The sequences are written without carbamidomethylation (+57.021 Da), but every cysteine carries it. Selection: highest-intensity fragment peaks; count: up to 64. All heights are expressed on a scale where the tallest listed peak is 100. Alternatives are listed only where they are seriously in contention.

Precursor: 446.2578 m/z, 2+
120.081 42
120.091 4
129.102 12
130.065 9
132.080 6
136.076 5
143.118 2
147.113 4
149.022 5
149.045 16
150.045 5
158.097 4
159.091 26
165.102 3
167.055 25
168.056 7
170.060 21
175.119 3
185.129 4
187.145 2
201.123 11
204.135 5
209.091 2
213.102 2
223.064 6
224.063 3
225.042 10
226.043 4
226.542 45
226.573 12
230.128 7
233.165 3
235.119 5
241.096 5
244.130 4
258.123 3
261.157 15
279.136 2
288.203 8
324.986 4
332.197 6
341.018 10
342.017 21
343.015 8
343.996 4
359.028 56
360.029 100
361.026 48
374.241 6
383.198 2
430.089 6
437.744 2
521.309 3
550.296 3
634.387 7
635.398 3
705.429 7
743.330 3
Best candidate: WALFINK [good]
Modified residues: none
Elemental formula: C45H66N10O9
Mass error: -0.4 ppm
Bond coverage: 6 of 6
Protein match: ABC transporter substrate-binding protein (CBS1_05560, A0ABX5QRY7)
Taxon: Fervidobacterium changbaicum
Order taken from the database: none
Ion assignments: y(1) (147.113) | y(2) (261.157) | y(3) (374.241) | y(4) (521.309) | y(5) (634.387) | y(6) (705.429) | b(2) (258.123) | y(1)-H2O (129.102) | y(2)-NH3 (244.130) | a(2) (230.128) | precursor-NH3++ (437.744) | Imm-F (120.081) | Imm-W (159.091)

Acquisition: The material is from Fervidobacterium changbaicum. Experimental condition: strain: CBS-1; genome: CP026721. Protein cleavage by trypsin. Instrument for these spectra: Orbitrap Exploris 480.